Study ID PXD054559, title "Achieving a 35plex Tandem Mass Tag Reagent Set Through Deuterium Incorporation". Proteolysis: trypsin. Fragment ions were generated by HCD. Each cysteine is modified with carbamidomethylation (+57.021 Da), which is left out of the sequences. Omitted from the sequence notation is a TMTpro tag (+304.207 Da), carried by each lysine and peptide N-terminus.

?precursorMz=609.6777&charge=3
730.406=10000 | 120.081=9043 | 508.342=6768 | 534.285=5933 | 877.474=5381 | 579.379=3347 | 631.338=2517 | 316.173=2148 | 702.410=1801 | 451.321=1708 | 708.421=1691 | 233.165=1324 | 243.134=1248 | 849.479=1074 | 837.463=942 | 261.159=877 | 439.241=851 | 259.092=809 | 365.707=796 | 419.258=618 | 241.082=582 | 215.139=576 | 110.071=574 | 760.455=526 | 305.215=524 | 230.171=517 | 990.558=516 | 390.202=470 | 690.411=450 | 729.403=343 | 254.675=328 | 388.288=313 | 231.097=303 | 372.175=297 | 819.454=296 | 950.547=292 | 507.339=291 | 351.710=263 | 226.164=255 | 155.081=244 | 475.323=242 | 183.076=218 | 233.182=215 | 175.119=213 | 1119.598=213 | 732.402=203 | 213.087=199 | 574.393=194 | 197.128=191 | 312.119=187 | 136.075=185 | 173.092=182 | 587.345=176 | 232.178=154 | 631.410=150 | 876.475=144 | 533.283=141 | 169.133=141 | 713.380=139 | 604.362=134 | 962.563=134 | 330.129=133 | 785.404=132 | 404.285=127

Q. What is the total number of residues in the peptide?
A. 11 amino acid residues.

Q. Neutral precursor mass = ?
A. The value is 1826.011 Da, the product of (m/z − 1.00728) and 3.

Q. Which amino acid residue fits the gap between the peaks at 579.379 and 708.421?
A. Here the gap is 129.042, a match for glutamate (E) with its residue mass of 129.043.

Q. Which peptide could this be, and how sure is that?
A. NDPVFLEEAGK
Assignment confidence: high
Not ruled out: none

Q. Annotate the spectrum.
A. 451.321: y1 | 226.164: y1(2+) | 508.342: y2 | 254.675: y2(2+) | 579.379: y3 | 708.421: y4 | 837.463: y5 | 950.547: y6 | 419.258: b1 | 534.285: b2 | 631.338: b3 | 730.406: b4 | 877.474: b5 | 990.558: b6 | 1119.598: b7 | 690.411: y4-H2O | 819.454: y5-H2O | 713.380: b4-NH3 | 702.410: a4 | 849.479: a5 | 962.563: a6 | 169.133: int(PV-CO) | 197.128: int(PV) | 213.087: int(DP) | 215.139: int(LE-CO) | 231.097: int(EE-CO) | 233.165: int(FL-CO) | 241.082: int(EE-H2O) | 243.134: int(LE) | 259.092: int(EE) | 261.159: int(FL) | 312.119: int(EEA-H2O) | 330.129: int(EEA) | 372.175: int(LEE) | 390.202: int(FLE) | 120.081: F immonium | 305.215: tag ion

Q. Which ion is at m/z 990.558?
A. m/z 990.558 is labelled b6, which refers to the first 6 residues (NDPVFL), charge 1+.

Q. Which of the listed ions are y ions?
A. y1, y2, y3, y4, y5 and y6.

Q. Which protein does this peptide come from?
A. Fanconi anemia group J protein (BRIP1, Q9BX63), residues 969 to 979.